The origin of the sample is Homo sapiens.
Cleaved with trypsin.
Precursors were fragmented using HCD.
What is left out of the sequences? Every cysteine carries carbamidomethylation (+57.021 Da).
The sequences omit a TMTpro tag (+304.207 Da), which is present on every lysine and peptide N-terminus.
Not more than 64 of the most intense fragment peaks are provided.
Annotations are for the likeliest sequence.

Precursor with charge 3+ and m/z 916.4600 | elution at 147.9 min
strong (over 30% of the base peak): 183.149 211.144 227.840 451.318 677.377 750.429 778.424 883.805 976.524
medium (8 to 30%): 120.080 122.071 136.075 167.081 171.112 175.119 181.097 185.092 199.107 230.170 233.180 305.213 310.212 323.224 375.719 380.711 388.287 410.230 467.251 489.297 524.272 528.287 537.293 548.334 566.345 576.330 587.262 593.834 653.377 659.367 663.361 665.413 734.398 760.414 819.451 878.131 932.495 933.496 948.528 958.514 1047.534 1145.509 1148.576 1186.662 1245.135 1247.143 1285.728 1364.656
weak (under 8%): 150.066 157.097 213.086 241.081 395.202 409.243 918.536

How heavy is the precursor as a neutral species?
That works out to 2746.358 Da: (m/z − 1.00728) × 3.

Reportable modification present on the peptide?
Yes (phosphorylation on S17).

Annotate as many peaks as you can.
y1 +K: 451.318
y2 +D: 566.345
y3 +S: 653.377
y4 +P: 750.429
y4++: 375.719
y8: 1145.509
b2 +PS: 489.297
b3 +S: 576.330
b4 +T: 677.377
b5 +T: 778.424
b7 +PT: 976.524
b9 +PL: 1186.662
b10 +V: 1285.728
y5-H3PO4: 819.451
y5-H3PO4++: 410.230
y6-H3PO4: 933.496
y6-H3PO4++: 467.251
y8-H3PO4: 1047.534
y8-H3PO4++: 524.272
y9-H3PO4: 1148.576
y11-H3PO4: 1364.656
b4-H2O: 659.367
b5-H2O: 760.414
b7-H2O: 958.514
a3: 548.334
a7: 948.528
precursor-H3PO4+++: 883.805
internal PS-CO: 157.097
internal PS-H2O: 167.081
internal TP-CO: 171.112
internal TP-H2O: 181.097
internal PL-CO: 183.149
internal PS: 185.092
internal TP: 199.107
internal PL: 211.144
internal PLV: 310.212
internal PTPL: 409.243
whole tag: 305.213

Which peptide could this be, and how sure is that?
PSSTTPTPLVSETGGNS(ph)PSDK (firm)

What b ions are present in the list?
b2, b3, b4, b5, b7, b9 and b10.

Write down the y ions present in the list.
y1, y2, y3, y4 and y8.

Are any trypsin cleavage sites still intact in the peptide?
There are none.

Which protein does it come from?
Glutamine and serine-rich protein 1 (QSER1, Q2KHR3), residues 1195 to 1215.